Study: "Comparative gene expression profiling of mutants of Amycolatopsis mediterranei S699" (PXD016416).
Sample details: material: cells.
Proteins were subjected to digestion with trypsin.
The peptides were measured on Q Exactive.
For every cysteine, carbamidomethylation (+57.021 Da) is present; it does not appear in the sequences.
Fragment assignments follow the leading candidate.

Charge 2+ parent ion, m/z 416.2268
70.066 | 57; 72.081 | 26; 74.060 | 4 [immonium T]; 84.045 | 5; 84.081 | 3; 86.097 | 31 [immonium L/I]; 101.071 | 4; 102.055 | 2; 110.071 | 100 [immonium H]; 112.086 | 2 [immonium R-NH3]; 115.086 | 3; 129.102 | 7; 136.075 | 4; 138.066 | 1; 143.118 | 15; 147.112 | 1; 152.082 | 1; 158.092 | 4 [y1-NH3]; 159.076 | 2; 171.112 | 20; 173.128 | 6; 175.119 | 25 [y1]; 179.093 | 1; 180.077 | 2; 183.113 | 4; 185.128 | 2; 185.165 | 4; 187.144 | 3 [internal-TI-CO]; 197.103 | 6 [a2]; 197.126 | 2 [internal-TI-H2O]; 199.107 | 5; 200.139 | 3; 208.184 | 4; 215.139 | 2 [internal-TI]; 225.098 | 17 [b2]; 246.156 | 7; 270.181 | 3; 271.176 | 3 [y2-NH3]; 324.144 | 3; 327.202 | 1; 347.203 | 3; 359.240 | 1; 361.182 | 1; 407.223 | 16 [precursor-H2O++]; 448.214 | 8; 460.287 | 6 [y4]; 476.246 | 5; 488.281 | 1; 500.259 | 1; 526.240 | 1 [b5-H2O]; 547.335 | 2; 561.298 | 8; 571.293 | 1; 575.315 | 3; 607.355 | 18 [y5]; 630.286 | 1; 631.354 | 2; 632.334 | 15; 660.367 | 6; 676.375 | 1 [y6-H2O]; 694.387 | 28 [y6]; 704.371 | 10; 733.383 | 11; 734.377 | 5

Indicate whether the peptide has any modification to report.
No.

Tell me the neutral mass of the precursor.
Mass (neutral) 830.439 Da, computed as (m/z − 1.00728) × 2.

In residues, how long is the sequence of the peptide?
The peptide has 7 residues.

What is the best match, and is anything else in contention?
HSFATIR
Confidence: 98%

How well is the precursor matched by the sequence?
Calculated m/z 416.2272 implies an error of -1.0 ppm.

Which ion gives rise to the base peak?
m/z 110.071 corresponds to immonium H, i.e. the immonium ion of histidine.

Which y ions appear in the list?
y1, y4, y5 and y6.